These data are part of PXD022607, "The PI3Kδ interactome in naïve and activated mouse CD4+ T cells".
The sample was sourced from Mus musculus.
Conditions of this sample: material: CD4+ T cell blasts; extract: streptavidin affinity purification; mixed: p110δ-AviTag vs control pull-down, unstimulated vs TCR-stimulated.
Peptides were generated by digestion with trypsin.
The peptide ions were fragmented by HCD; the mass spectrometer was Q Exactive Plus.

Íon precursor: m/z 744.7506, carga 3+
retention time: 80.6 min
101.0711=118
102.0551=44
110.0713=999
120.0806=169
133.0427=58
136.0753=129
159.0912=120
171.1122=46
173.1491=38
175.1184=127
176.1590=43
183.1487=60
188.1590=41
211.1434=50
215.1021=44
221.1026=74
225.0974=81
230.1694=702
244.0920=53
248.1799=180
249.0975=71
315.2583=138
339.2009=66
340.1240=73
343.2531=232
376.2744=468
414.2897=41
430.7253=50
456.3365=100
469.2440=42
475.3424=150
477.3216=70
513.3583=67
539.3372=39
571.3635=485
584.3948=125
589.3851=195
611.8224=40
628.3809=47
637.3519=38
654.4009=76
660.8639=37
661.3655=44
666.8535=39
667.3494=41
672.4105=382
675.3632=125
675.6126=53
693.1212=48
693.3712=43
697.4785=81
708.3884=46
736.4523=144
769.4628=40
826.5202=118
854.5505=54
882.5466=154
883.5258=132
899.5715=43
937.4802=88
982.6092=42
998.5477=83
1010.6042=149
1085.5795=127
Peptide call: (tmt)-ILDTPLQHSDFFNVK(tmt), confident
Chemical formula: C98[13C]8H164N22[15N]2O28
Monoisotopic mass: 2231.2356 Da
Precursor error: -2.5 ppm
Share of listed intensity explained: 72%
Species: Mus musculus
Measured neutral mass: 2231.230 Da
Interpreted peaks:
101.0711=118 (immonium Q)
102.0551=44 (unassigned)
110.0713=999 (immonium H)
120.0806=169 (immonium F)
133.0427=58 (unassigned)
136.0753=129 (unassigned)
159.0912=120 (unassigned)
171.1122=46 (unassigned)
173.1491=38 (unassigned)
175.1184=127 (unassigned)
176.1590=43 (unassigned)
183.1487=60 (internal-PL-CO)
188.1590=41 (unassigned)
211.1434=50 (internal-PL)
215.1021=44 (unassigned)
221.1026=74 (unassigned)
225.0974=81 (internal-HS)
230.1694=702 (whole tag)
244.0920=53 (unassigned)
248.1799=180 (unassigned)
249.0975=71 (unassigned)
315.2583=138 (a1)
339.2009=66 (internal-PLQ)
340.1240=73 (internal-HSD)
343.2531=232 (b1)
376.2744=468 (y1)
414.2897=41 (unassigned)
430.7253=50 (unassigned)
456.3365=100 (b2)
469.2440=42 (unassigned)
475.3424=150 (y2)
477.3216=70 (unassigned)
513.3583=67 (unassigned)
539.3372=39 (unassigned)
571.3635=485 (b3)
584.3948=125 (unassigned)
589.3851=195 (y3)
611.8224=40 (y8^2)
628.3809=47 (unassigned)
637.3519=38 (unassigned)
654.4009=76 (b4-H2O)
660.8639=37 (unassigned)
661.3655=44 (unassigned)
666.8535=39 (b10-NH3^2)
667.3494=41 (b10-NH3^2+i)
672.4105=382 (b4)
675.3632=125 (b10^2)
675.6126=53 (unassigned)
693.1212=48 (unassigned)
693.3712=43 (unassigned)
697.4785=81 (unassigned)
708.3884=46 (unassigned)
736.4523=144 (y4)
769.4628=40 (b5)
826.5202=118 (unassigned)
854.5505=54 (a6)
882.5466=154 (b6)
883.5258=132 (y5)
899.5715=43 (unassigned)
937.4802=88 (unassigned)
982.6092=42 (a7)
998.5477=83 (y6)
1010.6042=149 (b7)
1085.5795=127 (y7)